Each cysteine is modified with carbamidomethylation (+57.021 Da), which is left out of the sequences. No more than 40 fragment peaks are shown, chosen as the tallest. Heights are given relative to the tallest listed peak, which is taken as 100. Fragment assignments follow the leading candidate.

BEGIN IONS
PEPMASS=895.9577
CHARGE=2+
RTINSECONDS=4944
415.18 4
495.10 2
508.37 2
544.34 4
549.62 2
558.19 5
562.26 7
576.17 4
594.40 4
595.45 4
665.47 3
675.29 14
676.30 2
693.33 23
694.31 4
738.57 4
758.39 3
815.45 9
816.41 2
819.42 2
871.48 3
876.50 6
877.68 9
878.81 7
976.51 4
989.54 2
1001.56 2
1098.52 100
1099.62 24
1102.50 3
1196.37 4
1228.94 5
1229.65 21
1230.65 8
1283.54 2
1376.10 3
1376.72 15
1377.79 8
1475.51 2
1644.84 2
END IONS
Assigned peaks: {"508.37": "y5", "595.45": "y6", "758.39": "y7", "815.45": "y8", "1001.56": "y10", "1098.52": "y11", "1229.65": "y12", "1376.72": "y13", "738.57": "y14++", "415.18": "b4", "562.26": "b5", "693.33": "b6", "976.51": "b9", "1283.54": "b12", "544.34": "b5-H2O", "675.29": "b6-H2O", "871.48": "b8-H2O", "665.47": "a6", "694.31": "b6 13C", "816.41": "y8 13C", "1099.62": "y11 13C", "1230.65": "y12 13C", "1377.79": "y13 13C"}
Sequence: TDVVFMPVSGYSGANLK(+6) - 0.99
Mods: a heavy SILAC label on K17
Bond coverage: 9 of 16
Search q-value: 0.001
From protein: Eukaryotic peptide chain release factor GTP-binding subunit (SUP35, P05453)
Residues: 440-456
Taxon: Saccharomyces cerevisiae
Precursor neutral mass: 1789.901 Da
Residues whose order the peaks leave open: T1-V3, V8-S9, G13-K17

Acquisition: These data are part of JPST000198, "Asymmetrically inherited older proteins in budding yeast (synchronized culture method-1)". The sample was sourced from Saccharomyces cerevisiae. The study looks for older proteins that are asymmetrically kept by budding yeast mother cells during division. Cells were synchronized in G1 with alpha-factor mating pheromone, then grown through one cycle while newly made proteins were labelled with a stable isotope amino acid. Mother and daughter cells were then separated and analysed in three datasets, each split into fractions. Sample details: material: mother cells; treatment: alpha-factor synchronization; time: one cell cycle after G1 release; fraction: fraction 10. Digestion: trypsin. Recorded on LTQ Orbitrap. Expect fragment mass errors of up to 0.5 m/z.